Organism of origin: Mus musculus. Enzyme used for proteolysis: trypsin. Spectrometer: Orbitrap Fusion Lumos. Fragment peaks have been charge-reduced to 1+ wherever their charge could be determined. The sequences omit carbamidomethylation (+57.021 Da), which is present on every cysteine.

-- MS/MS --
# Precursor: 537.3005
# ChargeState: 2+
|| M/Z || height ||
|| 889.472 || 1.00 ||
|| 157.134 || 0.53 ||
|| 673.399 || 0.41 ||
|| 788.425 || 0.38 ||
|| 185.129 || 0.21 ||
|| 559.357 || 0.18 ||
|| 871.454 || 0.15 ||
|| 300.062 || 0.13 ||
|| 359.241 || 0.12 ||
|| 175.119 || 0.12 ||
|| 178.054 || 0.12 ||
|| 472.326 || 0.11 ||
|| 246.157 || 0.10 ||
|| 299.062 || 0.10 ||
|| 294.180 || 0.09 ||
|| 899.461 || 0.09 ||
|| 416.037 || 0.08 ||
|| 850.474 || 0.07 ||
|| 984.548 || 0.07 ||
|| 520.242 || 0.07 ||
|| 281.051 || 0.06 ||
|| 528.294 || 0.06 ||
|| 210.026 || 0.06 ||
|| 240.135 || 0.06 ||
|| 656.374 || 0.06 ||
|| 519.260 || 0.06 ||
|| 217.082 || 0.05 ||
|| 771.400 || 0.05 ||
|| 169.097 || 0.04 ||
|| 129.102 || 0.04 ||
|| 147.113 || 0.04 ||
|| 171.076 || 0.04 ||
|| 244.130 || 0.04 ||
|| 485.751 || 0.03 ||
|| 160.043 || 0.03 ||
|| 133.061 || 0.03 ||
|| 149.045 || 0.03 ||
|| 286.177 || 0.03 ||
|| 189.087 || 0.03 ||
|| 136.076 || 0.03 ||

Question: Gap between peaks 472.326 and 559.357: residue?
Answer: Subtraction gives 87.031, which matches the residue mass of serine (S) (87.032).

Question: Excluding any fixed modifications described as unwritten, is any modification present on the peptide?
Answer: Nope.

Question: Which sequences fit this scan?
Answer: ALTDNSLIAR
How sure: 99%

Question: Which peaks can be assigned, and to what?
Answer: 889.472 (y8); 157.134 (a2); 673.399 (y6); 788.425 (y7); 185.129 (b2); 559.357 (y5); 359.241 (y3); 175.119 (y1); 472.326 (y4); 246.157 (y2); 984.548 (y9-H2O); 528.294 (parent-H2O 2+); 656.374 (y6-NH3); 217.082 (int. TD); 771.400 (y7-NH3); 286.177 (b3); 189.087 (int. TD-CO)